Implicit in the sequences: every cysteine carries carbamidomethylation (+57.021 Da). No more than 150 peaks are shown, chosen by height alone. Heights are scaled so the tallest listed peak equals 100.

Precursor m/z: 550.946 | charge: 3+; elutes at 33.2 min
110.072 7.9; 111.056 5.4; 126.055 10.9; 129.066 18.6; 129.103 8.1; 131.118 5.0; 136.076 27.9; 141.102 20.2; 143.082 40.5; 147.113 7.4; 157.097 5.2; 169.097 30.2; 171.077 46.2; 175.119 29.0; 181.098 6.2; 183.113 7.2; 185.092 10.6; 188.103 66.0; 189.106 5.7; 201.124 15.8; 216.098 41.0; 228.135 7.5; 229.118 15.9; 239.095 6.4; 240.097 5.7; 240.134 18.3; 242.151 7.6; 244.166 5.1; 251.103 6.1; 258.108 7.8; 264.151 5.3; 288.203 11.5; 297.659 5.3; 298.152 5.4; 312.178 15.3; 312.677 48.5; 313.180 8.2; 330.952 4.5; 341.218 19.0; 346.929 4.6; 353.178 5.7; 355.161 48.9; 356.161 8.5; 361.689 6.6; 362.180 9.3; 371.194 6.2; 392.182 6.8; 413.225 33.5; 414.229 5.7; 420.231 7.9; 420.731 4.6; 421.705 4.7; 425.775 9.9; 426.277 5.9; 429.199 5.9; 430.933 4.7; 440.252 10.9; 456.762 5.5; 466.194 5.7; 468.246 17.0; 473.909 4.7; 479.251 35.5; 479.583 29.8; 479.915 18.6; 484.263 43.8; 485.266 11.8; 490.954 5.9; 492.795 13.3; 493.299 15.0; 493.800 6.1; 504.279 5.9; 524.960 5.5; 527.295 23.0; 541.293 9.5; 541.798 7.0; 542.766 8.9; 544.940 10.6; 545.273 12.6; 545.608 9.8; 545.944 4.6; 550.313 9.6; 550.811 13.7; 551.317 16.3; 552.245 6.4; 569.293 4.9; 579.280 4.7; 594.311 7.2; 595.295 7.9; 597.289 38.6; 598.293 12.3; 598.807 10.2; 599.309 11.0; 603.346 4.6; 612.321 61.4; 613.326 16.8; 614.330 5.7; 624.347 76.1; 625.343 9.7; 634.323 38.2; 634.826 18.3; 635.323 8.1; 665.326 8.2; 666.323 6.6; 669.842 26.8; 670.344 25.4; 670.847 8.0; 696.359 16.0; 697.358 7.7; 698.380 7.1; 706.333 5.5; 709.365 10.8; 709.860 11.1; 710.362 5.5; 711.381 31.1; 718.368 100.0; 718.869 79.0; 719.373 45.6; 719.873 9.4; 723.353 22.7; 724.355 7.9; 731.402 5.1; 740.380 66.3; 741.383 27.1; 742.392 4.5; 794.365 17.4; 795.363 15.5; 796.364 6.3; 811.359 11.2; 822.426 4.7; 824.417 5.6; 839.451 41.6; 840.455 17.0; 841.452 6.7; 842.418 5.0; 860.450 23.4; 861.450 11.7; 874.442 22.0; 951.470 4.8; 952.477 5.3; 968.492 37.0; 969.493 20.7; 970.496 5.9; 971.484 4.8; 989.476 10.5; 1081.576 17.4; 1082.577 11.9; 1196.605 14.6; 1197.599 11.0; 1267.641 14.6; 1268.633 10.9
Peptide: NTPAADLEVQQATHR (confidence 99%)
PTMs: none
Calculated monoisotopic mass: 1649.8121 Da
Explained intensity: 67%
Bond coverage: 13 of 14
Protein's organism: Homo sapiens
Measured neutral mass: 1649.816 Da
Order not fixed by the main ion series: N1-T2
Ions assigned:
110.072	Imm-H
141.102	internal PA-CO
143.082	internal AA
169.097	internal PA
175.119	y_1
188.103	a_2
189.106	a_2 M+1
216.098	b_2
228.135	internal VQ
240.134	internal PAA
258.108	internal AAD
297.659	y_5-H2O^2+
298.152	y_5-NH3^2+
312.178	y_2
355.161	internal PAAD
356.161	internal PAAD M+1
361.689	y_6-H2O^2+
362.180	y_6-NH3^2+
371.194	internal AADL
413.225	y_3
414.229	y_3 M+1
420.231	y_7^2+
420.731	y_7^2+ M+1
429.199	internal ADLE
468.246	internal PAADL
479.251	y_13^3+
479.583	y_13^3+ M+1
479.915	y_13^3+ M+2
484.263	y_4
485.266	y_4 M+1
541.293	y_9^2+
541.798	y_9^2+ M+1
544.940	prec-H2O^3+
545.273	prec-NH3^3+
545.608	prec-NH3^3+ M+1
545.944	prec-NH3^3+ M+2
594.311	y_5-H2O
595.295	y_5-NH3
597.289	internal PAADLE
598.293	internal PAADLE M+1
598.807	y_10^2+
599.309	y_10^2+ M+1
612.321	y_5
613.326	y_5 M+1
614.330	y_5 M+2
634.323	y_11^2+
634.826	y_11^2+ M+1
635.323	y_11^2+ M+2
665.326	b_7-H2O
669.842	y_12^2+
670.344	y_12^2+ M+1
670.847	y_12^2+ M+2
709.365	y_13-H2O^2+
709.860	y_13-NH3^2+
710.362	y_13-NH3^2+ M+1
718.368	y_13^2+
718.869	y_13^2+ M+1
719.373	y_13^2+ M+2
719.873	y_13^2+ M+3
723.353	y_6-NH3
724.355	y_6-NH3 M+1
740.380	y_6
741.383	y_6 M+1
742.392	y_6 M+2
794.365	b_8-H2O
795.363	b_8-H2O M+1
796.364	b_8-H2O M+2
822.426	y_7-NH3
839.451	y_7
840.455	y_7 M+1
841.452	y_7 M+2
951.470	y_8-NH3
952.477	y_8-NH3 M+1
968.492	y_8
969.493	y_8 M+1
970.496	y_8 M+2
1081.576	y_9
1082.577	y_9 M+1
1196.605	y_10
1197.599	y_10 M+1
1267.641	y_11
Likely interfering peptide: LDYSPPSAPR/2 at m/z 551.78, with b_2 229.118, b_3 392.182, y_5 527.295, y_6 624.347, y_7 711.381, y_8 874.442, y_9 989.476

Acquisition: Origin (species): Homo sapiens. MS/MS fragmentation: HCD.